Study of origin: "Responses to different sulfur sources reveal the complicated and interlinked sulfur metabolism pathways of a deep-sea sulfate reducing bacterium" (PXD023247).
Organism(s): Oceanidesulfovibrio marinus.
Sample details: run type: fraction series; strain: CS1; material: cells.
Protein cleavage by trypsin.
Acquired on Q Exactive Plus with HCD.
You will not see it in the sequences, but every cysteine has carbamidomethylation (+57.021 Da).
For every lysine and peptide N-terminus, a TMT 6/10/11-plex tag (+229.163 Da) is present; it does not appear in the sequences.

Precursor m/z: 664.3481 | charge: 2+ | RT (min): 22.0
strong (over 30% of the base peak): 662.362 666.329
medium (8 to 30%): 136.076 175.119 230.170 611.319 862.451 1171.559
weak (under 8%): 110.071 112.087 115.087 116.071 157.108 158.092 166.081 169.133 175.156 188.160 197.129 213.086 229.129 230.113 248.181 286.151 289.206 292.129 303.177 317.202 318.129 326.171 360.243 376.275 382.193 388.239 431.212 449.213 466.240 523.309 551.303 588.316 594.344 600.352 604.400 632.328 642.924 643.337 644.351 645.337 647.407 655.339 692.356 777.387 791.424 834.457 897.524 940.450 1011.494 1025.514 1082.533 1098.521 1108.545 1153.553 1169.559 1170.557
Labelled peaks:
  175.119 y1
  303.177 y3
  466.240 y4
  662.362 y6
  777.387 y7
  940.450 y8
  1011.494 y9
  317.202 b1
  388.239 b2
  551.303 b3
  666.329 b4
  862.451 b6
  1025.514 b7
  1082.533 b8
  157.108 y1-H2O
  158.092 y1-NH3
  229.129 y2-NH3
  286.151 y3-NH3
  449.213 y4-NH3
  645.337 y6-NH3
  289.206 a1
  360.243 a2
  523.309 a3
  834.457 a6
  655.339 precursor-H2O++
  169.133 int. PV-CO
  197.129 int. PV
  213.086 int. DP
  292.129 int. YGA
  112.087 imm R-NH3
  136.076 imm Y
  230.170 cleaved tag
Interpretation: SAYDPVYGAR
Certainty: secure, 99%
Calculated monoisotopic mass: 1326.6771 Da; Error: +3.4 ppm; Bonds covered: 8 of 9; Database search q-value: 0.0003; Observed mass: 1326.682 Da; Order not shown by the fragments: P5-V6